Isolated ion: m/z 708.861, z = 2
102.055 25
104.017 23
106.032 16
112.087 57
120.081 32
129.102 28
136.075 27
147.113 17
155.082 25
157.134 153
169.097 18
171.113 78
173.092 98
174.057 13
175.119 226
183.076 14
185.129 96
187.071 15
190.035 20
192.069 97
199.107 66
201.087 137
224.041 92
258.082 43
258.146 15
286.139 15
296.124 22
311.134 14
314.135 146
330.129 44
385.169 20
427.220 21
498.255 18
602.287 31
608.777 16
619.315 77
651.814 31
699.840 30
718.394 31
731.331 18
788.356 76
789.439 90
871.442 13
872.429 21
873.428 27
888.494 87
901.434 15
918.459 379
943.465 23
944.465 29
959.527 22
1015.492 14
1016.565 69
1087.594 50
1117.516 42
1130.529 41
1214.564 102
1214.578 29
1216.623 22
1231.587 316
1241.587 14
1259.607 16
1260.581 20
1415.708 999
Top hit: AEEAGAVAVMALER
Confidence: confident
Alternatives: nothing close
Mods: none
Elemental formula: C59H101N17O21S
Theoretical neutral mass: 1415.7079 Da
Cleavages seen: 9 of 13
From protein: Pyridoxal 5'-phosphate synthase subunit PdxS (pdxS, P37527)
Residues: 34-47
Taxon: Bacillus subtilis
Precursor neutral mass: 1415.707 Da
Cleavage: one end was not made by the enzyme
What each peak is:
y_1 175.119
b_2 201.087
a_2 173.092
y_7 789.439
y_8 888.494
y_5 619.315
y_10 1016.565
immonium R-NH3 112.087
y_11 1087.594
b_3 330.129
y_6 718.394
y_5-NH3 602.287
immonium E 102.055
y_12 1216.623
y_9 959.527
b_2-H2O 183.076

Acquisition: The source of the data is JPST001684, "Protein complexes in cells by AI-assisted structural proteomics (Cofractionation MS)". Species: Bacillus subtilis subsp. subtilis str. 168. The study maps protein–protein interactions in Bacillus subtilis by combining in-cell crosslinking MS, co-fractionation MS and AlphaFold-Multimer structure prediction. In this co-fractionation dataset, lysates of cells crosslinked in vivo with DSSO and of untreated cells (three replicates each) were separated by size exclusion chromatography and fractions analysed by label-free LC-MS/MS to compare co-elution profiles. Sample conditions: strain: 168. Proteolysis: trypsin. Mass spectrometer: Q Exactive.